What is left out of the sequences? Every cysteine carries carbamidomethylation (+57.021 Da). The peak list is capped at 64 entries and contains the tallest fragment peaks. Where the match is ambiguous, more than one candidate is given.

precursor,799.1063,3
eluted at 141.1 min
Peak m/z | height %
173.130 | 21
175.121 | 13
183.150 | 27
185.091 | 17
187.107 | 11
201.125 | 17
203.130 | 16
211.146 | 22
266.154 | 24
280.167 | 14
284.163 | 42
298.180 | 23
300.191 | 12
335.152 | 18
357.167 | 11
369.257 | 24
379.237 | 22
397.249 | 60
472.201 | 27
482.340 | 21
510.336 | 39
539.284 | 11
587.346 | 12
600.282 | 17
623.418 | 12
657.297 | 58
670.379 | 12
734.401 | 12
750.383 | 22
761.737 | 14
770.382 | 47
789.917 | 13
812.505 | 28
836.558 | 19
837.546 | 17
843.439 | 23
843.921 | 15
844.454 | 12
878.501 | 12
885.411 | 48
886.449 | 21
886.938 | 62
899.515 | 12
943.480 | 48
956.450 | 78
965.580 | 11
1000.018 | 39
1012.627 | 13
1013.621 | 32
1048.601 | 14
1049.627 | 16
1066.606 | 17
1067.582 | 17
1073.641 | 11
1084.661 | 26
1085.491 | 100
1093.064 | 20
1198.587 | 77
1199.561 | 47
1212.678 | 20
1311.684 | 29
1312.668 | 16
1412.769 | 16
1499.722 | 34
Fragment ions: 175.12 y1, 335.15 y2, 600.28 y4, 657.30 y5, 770.38 y6, 885.41 y7, 956.45 y8, 1085.49 y9, 1198.59 y10, 1311.68 y11, 1499.72 y13, 750.38 y13²⁺, 843.44 y15²⁺, 886.94 y16²⁺, 943.48 y17²⁺, 1000.02 y18²⁺, 1093.06 y20²⁺, 211.15 b2, 298.18 b3, 397.25 b4, 510.34 b5, 623.42 b6, 280.17 b3-H2O, 379.24 b4-H2O, 965.58 b10-H2O, 1066.61 b11-H2O, 183.15 a2, 369.26 a4, 482.34 a5, 173.13 int(IS-CO), 201.13 int(IS), 266.15 int(PSV-H2O), 284.16 int(PSV)
Call: LPSVLISSVSTLLEADLGQHCR
Confidence in the match: 99%
Modifications: only the fixed ones; Theoretical neutral mass: 2394.2577 Da; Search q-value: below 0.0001; Protein match: Unhealthy ribosome biogenesis protein 2 homolog (URB2, Q14146); Taxon: Homo sapiens; Precursor neutral mass: 2394.297 Da

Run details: Organism of origin: Homo sapiens. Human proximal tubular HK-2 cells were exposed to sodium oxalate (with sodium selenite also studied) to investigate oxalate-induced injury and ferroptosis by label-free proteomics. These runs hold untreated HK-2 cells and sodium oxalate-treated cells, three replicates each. Conditions of this sample: strain: HK-2; material: cells. Proteolysis: trypsin. The fragmentation method was HCD, and the measurements were made on Q Exactive.